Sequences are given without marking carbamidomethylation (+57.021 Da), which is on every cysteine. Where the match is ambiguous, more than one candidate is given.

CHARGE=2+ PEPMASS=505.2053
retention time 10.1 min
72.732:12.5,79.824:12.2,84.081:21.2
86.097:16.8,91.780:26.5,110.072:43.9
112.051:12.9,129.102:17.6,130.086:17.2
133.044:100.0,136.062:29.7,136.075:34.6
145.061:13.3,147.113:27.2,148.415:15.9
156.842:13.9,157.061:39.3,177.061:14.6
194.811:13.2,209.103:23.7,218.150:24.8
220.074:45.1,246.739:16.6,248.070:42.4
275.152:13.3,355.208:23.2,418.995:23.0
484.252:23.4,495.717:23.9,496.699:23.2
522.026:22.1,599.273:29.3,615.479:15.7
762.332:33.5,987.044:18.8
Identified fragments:
| m/z | ion |
|---|---|
| 147.11 | y1 |
| 218.15 | y2 |
| 355.21 | y3 |
| 484.25 | y4 |
| 599.27 | y5 |
| 762.33 | y6 |
| 248.07 | b2 |
| 129.10 | y1-H2O |
| 130.09 | y1-NH3 |
| 133.04 | a1 |
| 220.07 | a2 |
| 496.70 | precursor-NH3^2 |
| 209.10 | int. HA |
| 84.08 | Imm-K-NH3 |
| 110.07 | Imm-H |
| 136.08 | Imm-Y |
Candidate: CSYDEHAK
Match confidence: confident
Chemical formula: C41H60N12O16S; Mass error: -1.0 ppm; Backbone bonds with an ion: 6 of 7; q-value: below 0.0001; Source protein: Albumin (Alb, P07724); Organism: Mus musculus; Precursor neutral mass: 1008.396 Da; Order not fixed by the main ion series: C1-S2

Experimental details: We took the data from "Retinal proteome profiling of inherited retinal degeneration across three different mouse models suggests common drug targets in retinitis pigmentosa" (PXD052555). The sample analysed here came from Mus musculus. Experimental condition: material: retina; genotype: Pde6b rd10 homozygous; health: retinitis pigmentosa model; time: postnatal day 38; setting: dark rearing to postnatal day 28, then cyclic light rearing for 9 days; sex: female. Cleaved with trypsin. MS2 spectra: HCD, acquired on Q Exactive.